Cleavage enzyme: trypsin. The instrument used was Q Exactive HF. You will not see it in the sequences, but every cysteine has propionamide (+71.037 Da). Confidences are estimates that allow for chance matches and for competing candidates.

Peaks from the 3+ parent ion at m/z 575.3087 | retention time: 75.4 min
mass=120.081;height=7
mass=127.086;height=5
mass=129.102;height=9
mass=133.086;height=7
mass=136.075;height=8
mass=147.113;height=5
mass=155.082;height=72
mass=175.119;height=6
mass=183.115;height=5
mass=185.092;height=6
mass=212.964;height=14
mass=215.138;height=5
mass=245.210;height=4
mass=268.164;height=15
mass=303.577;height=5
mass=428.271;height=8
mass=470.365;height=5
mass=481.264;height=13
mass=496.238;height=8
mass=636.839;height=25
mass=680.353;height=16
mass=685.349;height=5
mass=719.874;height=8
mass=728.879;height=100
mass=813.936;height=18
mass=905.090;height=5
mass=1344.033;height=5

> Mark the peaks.
| m/z | ion |
|---|---|
| 175.119 | y1 +R |
| 428.271 | y3 +RP |
| 481.264 | y8^2 |
| 636.839 | y11^2 +PVD |
| 680.353 | y12^2 +S |
| 728.879 | y13^2 +P |
| 813.936 | y15^2 +GL |
| 155.082 | b2 +PG |
| 268.164 | b3 +L |
| 719.874 | y13-H2O^2 |
| 127.086 | a2 |
| 185.092 | int PS |
| 215.138 | int LT |
| 496.238 | int PSPVD |
| 120.081 | imm(F) |

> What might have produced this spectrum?
PGLPSPVDFLTGDRPR
Estimated probability: 0.99

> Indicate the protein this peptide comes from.
Receptor for retinol uptake STRA6 (STRA6, Q0V8E7), residues 86 to 101.

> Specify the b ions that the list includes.
b2 and b3.